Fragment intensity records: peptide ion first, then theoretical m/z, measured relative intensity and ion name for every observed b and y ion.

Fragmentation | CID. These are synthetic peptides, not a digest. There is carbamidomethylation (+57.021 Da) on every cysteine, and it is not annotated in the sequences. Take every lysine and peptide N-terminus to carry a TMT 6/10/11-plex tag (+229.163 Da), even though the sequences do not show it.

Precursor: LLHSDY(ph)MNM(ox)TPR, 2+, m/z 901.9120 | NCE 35
272.172, int 12 <y2>
343.254, int 49 <b1>
373.219, int 8 <y3>
456.338, int 70 <b2>
519.747, int 1 <b6 2+>
520.255, int 4 <y4>
585.267, int 2 <b7 2+>
593.397, int 43 <b3>
634.298, int 4 <y5>
642.288, int 8 <b8 2+>
674.247, int 4 <y10 2+>
680.429, int 15 <b4>
715.806, int 8 <b9 2+>
730.789, int 6 <y11 2+>
765.338, int 6 <y6>
766.330, int 3 <b10 2+>
795.456, int 100 <b5>
814.856, int 8 <b11 2+>
1008.368, int 57 <y7>
1038.486, int 5 <b6>
1123.395, int 10 <y8>
1169.526, int 7 <b7>
1210.427, int 37 <y9>
1283.569, int 32 <b8>
1347.486, int 38 <y10>
1430.605, int 6 <b9>
1460.570, int 19 <y11>
1531.652, int 5 <b10>
1628.705, int 3 <b11>

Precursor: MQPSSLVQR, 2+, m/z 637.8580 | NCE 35
361.211, int 36 <b1>
489.269, int 64 <b2>
760.386, int 18 <b5>
786.447, int 100 <y7>
873.470, int 36 <b6>
914.505, int 45 <y8>
972.539, int 36 <b7>
1100.597, int 36 <b8>

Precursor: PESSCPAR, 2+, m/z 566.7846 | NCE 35
175.119, int 17 <y1>
327.223, int 10 <b1>
339.155, int 2 <y6 2+>
343.209, int 18 <y3>
403.677, int 5 <y7 2+>
456.266, int 59 <b2>
503.239, int 32 <y4>
543.298, int 42 <b3>
590.271, int 7 <y5>
630.330, int 19 <b4>
677.304, int 77 <y6>
790.360, int 100 <b5>
806.346, int 6 <y7>
887.413, int 14 <b6>
958.450, int 78 <b7>

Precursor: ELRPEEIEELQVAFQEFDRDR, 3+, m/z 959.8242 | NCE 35
359.213, int 4 <b1>
446.247, int 5 <y3>
472.297, int 1 <b2>
483.225, int 1 <y7 2+>
556.760, int 1 <y8 2+>
592.278, int 2 <y9 2+>
613.335, int 4 <b8 2+>
628.398, int 5 <b3>
641.812, int 1 <y10 2+>
677.856, int 8 <b9 2+>
705.842, int 1 <y11 2+>
708.342, int 1 <y5>
725.451, int 2 <b4>
734.398, int 8 <b10 2+>
762.384, int 14 <y12 2+>
798.428, int 17 <b11 2+>
826.905, int 11 <y13 2+>
837.385, int 2 <y6>
847.962, int 18 <b12 2+>
854.493, int 7 <b5>
883.480, int 15 <b13 2+>
891.426, int 3 <y14 2+>
947.968, int 8 <y15 2+>
965.444, int 2 <y7>
983.536, int 4 <b6>
1012.490, int 8 <y16 2+>
1021.044, int 6 <b15 2+>
1077.011, int 1 <y17 2+>
1085.565, int 11 <b16 2+>
1096.620, int 3 <b7>
1112.512, int 1 <y8>
1125.537, int 19 <y18 2+>
1159.099, int 2 <b17 2+>
1183.549, int 2 <y9>
1203.588, int 1 <y19 2+>
1216.613, int 71 <b18 2+>
1225.663, int 5 <b8>
1260.130, int 4 <y20 2+>
1294.663, int 6 <b19 2+>
1352.177, int 100 <b20 2+>
1354.705, int 11 <b9>
1467.789, int 3 <b10>
1595.848, int 3 <b11>
1694.916, int 3 <b12>
1765.953, int 3 <b13>

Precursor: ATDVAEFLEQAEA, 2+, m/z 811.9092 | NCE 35
301.207, int 6 <b1>
418.193, int 12 <y4>
547.236, int 12 <y5>
616.350, int 19 <b4>
660.320, int 19 <y6>
687.387, int 25 <b5>
816.430, int 37 <b6>
963.498, int 81 <b7>
1076.583, int 100 <b8>
1205.625, int 81 <b9>
1333.684, int 25 <b10>
1404.721, int 12 <b11>